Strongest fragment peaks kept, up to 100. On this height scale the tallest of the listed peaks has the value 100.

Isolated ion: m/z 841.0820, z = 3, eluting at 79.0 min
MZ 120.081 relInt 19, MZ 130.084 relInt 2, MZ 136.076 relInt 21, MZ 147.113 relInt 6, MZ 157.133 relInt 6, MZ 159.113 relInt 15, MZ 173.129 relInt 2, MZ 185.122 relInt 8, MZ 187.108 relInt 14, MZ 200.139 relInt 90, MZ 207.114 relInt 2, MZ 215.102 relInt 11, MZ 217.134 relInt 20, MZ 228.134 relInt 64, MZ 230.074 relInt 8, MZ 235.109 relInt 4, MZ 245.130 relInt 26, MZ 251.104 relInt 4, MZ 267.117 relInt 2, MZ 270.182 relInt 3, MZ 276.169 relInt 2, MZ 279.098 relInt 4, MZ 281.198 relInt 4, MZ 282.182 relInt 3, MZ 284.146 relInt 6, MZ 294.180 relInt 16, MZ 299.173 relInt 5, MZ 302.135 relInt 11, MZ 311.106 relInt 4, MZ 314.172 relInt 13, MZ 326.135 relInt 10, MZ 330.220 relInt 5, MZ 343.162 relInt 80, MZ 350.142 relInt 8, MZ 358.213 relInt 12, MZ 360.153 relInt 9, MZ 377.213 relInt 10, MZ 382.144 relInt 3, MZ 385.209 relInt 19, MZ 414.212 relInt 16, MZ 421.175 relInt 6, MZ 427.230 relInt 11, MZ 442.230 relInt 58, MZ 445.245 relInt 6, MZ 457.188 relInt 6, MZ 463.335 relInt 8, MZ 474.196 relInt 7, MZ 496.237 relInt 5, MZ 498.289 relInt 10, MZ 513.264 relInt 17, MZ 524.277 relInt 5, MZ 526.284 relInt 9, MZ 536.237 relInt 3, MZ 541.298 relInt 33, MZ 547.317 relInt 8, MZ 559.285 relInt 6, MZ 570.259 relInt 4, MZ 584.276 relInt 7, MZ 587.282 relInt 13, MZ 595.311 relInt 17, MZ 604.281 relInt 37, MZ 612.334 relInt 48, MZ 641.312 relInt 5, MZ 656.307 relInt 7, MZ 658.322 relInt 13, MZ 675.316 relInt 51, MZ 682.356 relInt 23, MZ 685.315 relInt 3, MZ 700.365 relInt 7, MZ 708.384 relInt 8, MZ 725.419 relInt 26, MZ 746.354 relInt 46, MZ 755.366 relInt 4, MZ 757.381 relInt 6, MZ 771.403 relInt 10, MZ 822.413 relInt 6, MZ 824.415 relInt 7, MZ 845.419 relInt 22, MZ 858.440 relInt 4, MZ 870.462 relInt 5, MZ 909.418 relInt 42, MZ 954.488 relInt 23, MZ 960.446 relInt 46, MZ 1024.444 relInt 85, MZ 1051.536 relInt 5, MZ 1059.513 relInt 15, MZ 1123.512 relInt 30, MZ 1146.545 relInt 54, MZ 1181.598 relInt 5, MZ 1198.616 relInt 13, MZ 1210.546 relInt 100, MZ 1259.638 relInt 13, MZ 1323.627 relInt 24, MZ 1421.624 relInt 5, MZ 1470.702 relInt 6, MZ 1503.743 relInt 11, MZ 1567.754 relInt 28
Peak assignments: 147.11 is y1 +K; 294.18 is y2 +F; 604.28 is y4 +YM[+15.9949]; 675.32 is y5 +A; 746.35 is y6 +A; 909.42 is y7 +Y; 1024.44 is y8 +D; 1123.51 is y9 +V; 1210.55 is y10 +S; 1323.63 is y11 +I; 1470.70 is y12 +F; 1567.75 is y13 +P; 228.13 is b2 +NI; 343.16 is b3 +D; 442.23 is b4 +V; 541.30 is b5 +V; 612.33 is b6 +A; 725.42 is b7 +I; 954.49 is b9 +ND; 1051.54 is b10 +P; 1198.62 is b11 +F; 130.08 is y1-NH3; 276.17 is y2-H2O; 682.36 is y6-CH4SO; 845.42 is y7-CH4SO; 960.45 is y8-CH4SO; 1059.51 is y9-CH4SO; 1146.55 is y10-CH4SO; 1259.64 is y11-CH4SO; 1503.74 is y13-CH4SO; 326.14 is b3-NH3; 524.28 is b5-NH3; 595.31 is b6-NH3; 200.14 is a2; 159.11 is int SV-CO; 187.11 is int SV; 207.11 is int YA-CO; 215.10 is int DV; 217.13 is int PF-CO; 235.11 is int YA; 245.13 is int PF; 251.10 is int DY-CO; 270.18 is int VVA; 279.10 is int DY; 299.17 is int AIN; 302.14 is int SVD; 311.11 is int YM[+15.9949]; 314.17 is int DVV; 358.21 is int PFI; 360.15 is int DPF; 382.14 is int AYM[+15.9949]; 385.21 is int DVVA; 445.25 is int PFIS; 474.20 is int NDPF; 120.08 is immonium F; 136.08 is immonium Y
Best hit: NIDVVAINDPFISVDYAAYM[+15.9949]FK
Reliability: confident, 99%
Not ruled out: -
Modified residues: oxidation on M20
Chemical formula: C117H173N25O35S
Theoretical neutral mass: 2520.2247 Da
Precursor mass error: -0.2 ppm
Share of listed intensity explained: 83%

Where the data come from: Digested with trypsin.